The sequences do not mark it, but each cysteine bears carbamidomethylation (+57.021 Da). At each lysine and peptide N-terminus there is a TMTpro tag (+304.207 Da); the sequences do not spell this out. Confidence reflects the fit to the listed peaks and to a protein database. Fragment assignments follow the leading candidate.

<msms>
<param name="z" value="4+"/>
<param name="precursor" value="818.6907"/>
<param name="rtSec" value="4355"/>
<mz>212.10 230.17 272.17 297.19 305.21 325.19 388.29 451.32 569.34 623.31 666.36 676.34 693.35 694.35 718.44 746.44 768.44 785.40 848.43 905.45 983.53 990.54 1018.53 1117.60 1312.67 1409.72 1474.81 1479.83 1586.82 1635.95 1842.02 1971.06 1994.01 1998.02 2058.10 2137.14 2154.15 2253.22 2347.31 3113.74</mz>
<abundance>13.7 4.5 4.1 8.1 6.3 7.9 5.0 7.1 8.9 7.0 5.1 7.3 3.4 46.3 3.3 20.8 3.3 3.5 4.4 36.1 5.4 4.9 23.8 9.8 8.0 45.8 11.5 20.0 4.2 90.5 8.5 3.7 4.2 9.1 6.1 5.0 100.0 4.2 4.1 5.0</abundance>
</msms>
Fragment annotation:
272.17 y2
569.34 y5
768.44 y7
983.53 y9
1312.67 y12
1409.72 y13
1842.02 y14
1971.06 y15
2058.10 y16
623.31 b3
694.35 b4
848.43 b6
905.45 b7
1018.53 b8
1117.60 b9
2137.14 y17-H2O
676.34 b4-H2O
666.36 a4
990.54 a8
212.10 internal PGG
325.19 internal PGGL
746.44 internal PSEK
305.21 whole tag
Putative IDs:
- ACSAPGGLVPSEKPPTMSQAQPSIPR - 0.99
PTMs: only the fixed ones | Share of listed intensity explained: 50% | Backbone bonds with an ion: 15 of 25 | Protein match: C2CD2-like (C2cd2l, F7EUW3) | Position in protein: 259-284 | Order not fixed by the main ion series: A1-S3, P5-G6, P15-M17, S18-Q19, A20-Q21, P22-I24, P25-R26

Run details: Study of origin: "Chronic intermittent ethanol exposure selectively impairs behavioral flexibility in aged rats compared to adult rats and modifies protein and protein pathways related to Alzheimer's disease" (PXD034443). The sample was taken from Rattus norvegicus. The protease used was trypsin. Acquisition instrument: Q Exactive HF.